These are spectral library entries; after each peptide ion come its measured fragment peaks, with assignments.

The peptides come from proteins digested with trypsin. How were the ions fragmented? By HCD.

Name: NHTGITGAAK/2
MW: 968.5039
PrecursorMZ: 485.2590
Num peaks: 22
147.11 29 y1
158.96 19
193.15 9
211.52 10
218.15 16 y2
235.08 89 b2-NH3
252.11 100 b2
294.97 16
346.21 16 y4
419.23 13 y9-H2O++
419.73 18
452.20 17
459.23 17
467.74 23
477.25 15
490.30 21
586.07 14
617.36 50 y7
677.80 13
718.41 70 y8
734.37 14
766.31 14
Probability: 0.99